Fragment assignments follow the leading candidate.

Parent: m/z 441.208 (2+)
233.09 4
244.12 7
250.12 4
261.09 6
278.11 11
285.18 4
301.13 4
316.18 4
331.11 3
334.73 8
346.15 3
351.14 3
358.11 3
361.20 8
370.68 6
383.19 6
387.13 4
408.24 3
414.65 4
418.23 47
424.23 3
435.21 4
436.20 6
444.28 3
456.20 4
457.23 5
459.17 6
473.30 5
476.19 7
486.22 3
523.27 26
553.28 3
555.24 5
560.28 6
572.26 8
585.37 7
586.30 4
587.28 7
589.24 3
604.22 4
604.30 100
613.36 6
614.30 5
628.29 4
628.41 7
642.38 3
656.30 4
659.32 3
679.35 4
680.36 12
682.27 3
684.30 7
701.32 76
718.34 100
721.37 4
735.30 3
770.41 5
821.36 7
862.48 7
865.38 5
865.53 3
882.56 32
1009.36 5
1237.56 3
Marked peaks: y6 (718.34), y5 (604.30), y6-17 (701.32), y4 (418.23), b2 (278.11), y3 (361.20), y5-17 (587.28), a3 (436.20), b2-17 (261.09), a2 (250.12), y5-18 (586.30), b6 (735.30)
Potential peptides:
1. YNWGVDK (99%)
Explained intensity: 55%
Backbone bonds with an ion: 5 of 6
Neutral mass: 880.401 Da
Specificity: one end was not made by the enzyme
Order taken from the database: V5-D6

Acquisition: Protein digestion was performed with trypsin. The instrument in this experiment was timsTOF Pro.